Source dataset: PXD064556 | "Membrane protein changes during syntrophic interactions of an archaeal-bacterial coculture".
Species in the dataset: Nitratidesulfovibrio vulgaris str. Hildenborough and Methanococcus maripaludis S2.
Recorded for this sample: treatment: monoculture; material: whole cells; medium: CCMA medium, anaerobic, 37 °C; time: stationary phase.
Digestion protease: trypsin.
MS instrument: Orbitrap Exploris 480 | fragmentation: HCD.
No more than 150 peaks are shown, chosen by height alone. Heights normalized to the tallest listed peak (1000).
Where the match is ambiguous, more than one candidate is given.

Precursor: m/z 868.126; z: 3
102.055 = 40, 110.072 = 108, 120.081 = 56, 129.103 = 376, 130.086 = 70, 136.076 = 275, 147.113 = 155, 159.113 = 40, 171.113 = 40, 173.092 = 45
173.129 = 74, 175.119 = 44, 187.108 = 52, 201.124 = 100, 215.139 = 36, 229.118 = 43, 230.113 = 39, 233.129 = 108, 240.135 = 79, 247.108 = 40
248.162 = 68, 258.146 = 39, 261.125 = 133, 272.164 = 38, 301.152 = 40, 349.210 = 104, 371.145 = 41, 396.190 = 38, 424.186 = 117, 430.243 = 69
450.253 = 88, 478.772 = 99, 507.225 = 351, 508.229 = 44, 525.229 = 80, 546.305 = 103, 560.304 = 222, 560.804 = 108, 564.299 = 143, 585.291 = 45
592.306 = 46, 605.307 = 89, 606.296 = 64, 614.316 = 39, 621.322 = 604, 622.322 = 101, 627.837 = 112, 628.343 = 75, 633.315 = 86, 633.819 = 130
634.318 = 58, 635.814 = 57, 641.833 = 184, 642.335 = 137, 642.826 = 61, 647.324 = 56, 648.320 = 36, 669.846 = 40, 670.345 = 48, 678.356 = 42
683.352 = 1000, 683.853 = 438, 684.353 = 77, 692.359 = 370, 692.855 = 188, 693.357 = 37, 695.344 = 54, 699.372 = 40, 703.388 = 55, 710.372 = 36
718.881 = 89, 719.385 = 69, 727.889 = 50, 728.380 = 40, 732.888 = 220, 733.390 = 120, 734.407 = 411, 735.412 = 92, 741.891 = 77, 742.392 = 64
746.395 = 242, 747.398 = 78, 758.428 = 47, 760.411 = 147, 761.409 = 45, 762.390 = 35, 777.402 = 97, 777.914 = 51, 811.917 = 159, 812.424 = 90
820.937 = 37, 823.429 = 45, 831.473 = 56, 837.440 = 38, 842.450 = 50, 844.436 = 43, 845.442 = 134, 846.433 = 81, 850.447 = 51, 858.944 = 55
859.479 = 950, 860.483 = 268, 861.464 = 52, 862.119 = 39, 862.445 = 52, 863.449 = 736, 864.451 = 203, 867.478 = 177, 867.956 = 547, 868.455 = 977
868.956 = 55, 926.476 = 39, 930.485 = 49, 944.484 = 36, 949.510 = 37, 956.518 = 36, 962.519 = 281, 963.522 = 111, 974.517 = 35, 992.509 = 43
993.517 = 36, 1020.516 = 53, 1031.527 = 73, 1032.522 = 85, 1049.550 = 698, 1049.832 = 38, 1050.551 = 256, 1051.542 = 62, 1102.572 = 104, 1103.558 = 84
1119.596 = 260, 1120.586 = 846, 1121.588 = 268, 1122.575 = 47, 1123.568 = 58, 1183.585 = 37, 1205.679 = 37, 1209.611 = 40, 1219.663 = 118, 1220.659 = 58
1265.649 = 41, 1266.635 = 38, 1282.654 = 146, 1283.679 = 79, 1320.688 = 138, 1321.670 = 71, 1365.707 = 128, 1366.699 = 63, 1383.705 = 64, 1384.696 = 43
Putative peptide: VGPNQHILPYYTVASVELGNTTTK
Estimated probability: 99%
Monoisotopic mass: 2601.3439 Da
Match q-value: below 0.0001
Protein match: Conserved hypothetical archaeal protein (MMP1223, Q6LXX3)
Position in protein: 35-58
Observed mass: 2601.356 Da
Residues whose order the peaks leave open: V1-H6
Ions assigned:
- immonium E, 102.055
- immonium H, 110.072
- a2, 129.103
- y1-17, 130.086
- immonium Y, 136.076
- y1, 147.113
- int SV-28, 159.113
- int VA, 171.113
- int TV-28, 173.129
- int SV, 187.108
- int TV, 201.124
- int VE, 229.118
- int PY-28, 233.129
- int VAS-18, 240.135
- y2, 248.162
- int VAS, 258.146
- int PY, 261.125
- y3, 349.210
- int PYY, 424.186
- b8(2+), 430.243
- y4, 450.253
- b9(2+), 478.772
- b10(2+), 560.304
- b10(2+) M+1, 560.804
- y5, 564.299
- y6, 621.322
- y6 M+1, 622.322
- b6, 633.315
- b6 M+1, 634.318
- b11(2+), 641.833
- b11(2+) M+1, 642.335
- b12-18(2+), 683.352
- b12-18(2+) M+1, 683.853
- b12-18(2+) M+2, 684.353
- b12(2+), 692.359
- b12(2+) M+1, 692.855
- b12(2+) M+2, 693.357
- int PYYTVA, 695.344
- int PNQHIL, 703.388
- b7-18, 728.380
- b13-18(2+), 732.888
- b13-18(2+) M+1, 733.390
- y7, 734.407
- y7 M+1, 735.412
- b13(2+), 741.891
- b13(2+) M+1, 742.392
- b7, 746.395
- b7 M+1, 747.398
- b14(2+), 777.402
- b15-18(2+), 811.917
- b15-18(2+) M+1, 812.424
- b8-17, 842.450
- y8-18, 845.442
- b8, 859.479
- b8 M+1, 860.483
- b16-18(2+), 861.464
- parent-18(3+), 862.119
- y8, 863.449
- y8 M+1, 864.451
- b17-17(2+), 926.476
- y9, 962.519
- y9 M+1, 963.522
- y10-18, 1031.527
- y10-17, 1032.522
- y10, 1049.550
- y10 M+1, 1050.551
- b10-17, 1102.572
- y11-17, 1103.558
- b10, 1119.596
- y11, 1120.586
- y11 M+1, 1121.588
- y12, 1219.663
- y12 M+1, 1220.659
- b11, 1282.654
- y13, 1320.688
- b12-18, 1365.707
- b12-18 M+1, 1366.699
- b12, 1383.705